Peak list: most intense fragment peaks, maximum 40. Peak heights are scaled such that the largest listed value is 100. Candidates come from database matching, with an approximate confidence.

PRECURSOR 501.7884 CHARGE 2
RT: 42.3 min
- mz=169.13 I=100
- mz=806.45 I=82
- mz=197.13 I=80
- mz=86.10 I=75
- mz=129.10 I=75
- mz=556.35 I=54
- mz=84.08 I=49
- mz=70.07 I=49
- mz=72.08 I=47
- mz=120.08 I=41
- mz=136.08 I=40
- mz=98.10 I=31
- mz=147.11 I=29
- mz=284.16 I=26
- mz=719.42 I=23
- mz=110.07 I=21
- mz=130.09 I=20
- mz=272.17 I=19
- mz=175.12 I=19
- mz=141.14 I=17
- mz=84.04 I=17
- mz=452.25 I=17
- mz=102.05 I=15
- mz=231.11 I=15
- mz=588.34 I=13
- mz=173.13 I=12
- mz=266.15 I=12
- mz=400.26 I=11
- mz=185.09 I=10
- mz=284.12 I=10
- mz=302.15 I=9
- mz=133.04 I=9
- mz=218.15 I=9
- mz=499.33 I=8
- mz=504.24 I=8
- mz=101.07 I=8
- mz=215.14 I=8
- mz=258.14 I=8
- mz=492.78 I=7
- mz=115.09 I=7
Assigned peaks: [(175.12, "y1"), (272.17, "y2"), (400.26, "y3"), (499.33, "y4"), (556.35, "y5"), (719.42, "y6"), (806.45, "y7"), (197.13, "b2"), (284.16, "b3"), (504.24, "b5"), (266.15, "b3-H2O"), (98.10, "a1"), (169.13, "a2"), (492.78, "p-H2O++"), (70.07, "immonium P"), (72.08, "immonium V"), (84.08, "immonium K-NH3"), (136.08, "immonium Y")]
Peptide call: [+26.0157]-VASYGVKPR (0.45)

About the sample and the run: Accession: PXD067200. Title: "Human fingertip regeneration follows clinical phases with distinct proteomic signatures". The sample was prepared from Homo sapiens. The sample: material: wound fluid; clinical group: fingertip amputation wound; treatment: silicone finger cap. Peptides were generated by digestion with trypsin. Acquisition was done on Q Exactive HF.